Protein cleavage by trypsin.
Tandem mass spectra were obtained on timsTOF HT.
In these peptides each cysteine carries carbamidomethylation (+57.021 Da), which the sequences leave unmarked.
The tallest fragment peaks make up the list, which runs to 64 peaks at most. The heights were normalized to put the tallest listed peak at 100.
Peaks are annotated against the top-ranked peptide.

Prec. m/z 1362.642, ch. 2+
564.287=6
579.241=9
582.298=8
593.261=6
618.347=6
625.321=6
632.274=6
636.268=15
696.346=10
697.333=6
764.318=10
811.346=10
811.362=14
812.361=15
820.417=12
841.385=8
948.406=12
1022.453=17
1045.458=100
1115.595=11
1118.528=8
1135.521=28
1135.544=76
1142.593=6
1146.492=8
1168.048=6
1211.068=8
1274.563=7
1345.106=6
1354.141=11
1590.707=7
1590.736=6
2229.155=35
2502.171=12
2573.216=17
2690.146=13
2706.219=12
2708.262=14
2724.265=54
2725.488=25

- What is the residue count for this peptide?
  25 residues long.

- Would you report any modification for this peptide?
  No, none to report.

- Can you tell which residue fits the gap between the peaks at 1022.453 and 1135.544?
  With a residue mass of 113.084, leucine or isoleucine (L/I) matches the gap of 113.091.

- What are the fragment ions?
  579.241 -> y5; 636.268 -> y6 +G; 764.318 -> y7 +Q; 948.406 -> y9 +PS; 1045.458 -> y10 +P; 1146.492 -> y11 +T; 1274.563 -> y12 +Q; 582.298 -> b5; 696.346 -> b6 +N; 811.362 -> b7 +D; 1022.453 -> b9 +PN; 1135.544 -> b10 +L; 564.287 -> b5-H2O; 1118.528 -> b10-NH3; 2502.171 -> b23-H2O; 2573.216 -> b24-H2O; 1354.141 -> p-NH3++; 2724.265 -> p

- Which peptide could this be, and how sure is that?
  TYGFLNDPNLPAFQTPPSQGWSTAD, probability 0.99

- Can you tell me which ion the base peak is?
  Ion: y10. m/z: 1045.458. Corresponds to the last 10 residues (PPSQGWSTAD), charge 1+.